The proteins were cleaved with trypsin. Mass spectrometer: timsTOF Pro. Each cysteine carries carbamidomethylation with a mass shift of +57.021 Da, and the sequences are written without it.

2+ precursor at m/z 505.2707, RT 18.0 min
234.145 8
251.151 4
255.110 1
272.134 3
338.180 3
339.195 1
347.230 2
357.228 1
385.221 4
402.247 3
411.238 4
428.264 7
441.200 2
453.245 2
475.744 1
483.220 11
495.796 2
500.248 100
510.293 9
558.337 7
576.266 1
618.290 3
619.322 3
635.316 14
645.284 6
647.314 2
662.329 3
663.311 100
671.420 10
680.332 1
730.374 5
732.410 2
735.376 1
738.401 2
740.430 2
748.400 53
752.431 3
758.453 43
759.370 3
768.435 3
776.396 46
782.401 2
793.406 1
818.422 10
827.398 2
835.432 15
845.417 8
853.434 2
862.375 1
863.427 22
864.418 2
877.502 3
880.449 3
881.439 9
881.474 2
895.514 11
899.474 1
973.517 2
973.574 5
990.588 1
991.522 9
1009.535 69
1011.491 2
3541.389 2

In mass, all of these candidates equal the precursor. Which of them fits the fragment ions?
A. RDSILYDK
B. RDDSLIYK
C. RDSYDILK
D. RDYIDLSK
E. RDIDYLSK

E

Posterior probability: 0.99
Identified fragments:
y2	234.145
b2-NH3	255.110
b2	272.134
y3	347.230
a3	357.228
b3	385.221
b4-NH3	483.220
b4	500.248
y4	510.293
a5	635.316
b5	663.311
y6	738.401
a6	748.400
b6-NH3	759.370
b6	776.396
a7	835.432
b7-H2O	845.417
y7	853.434
b7	863.427
parent	1009.535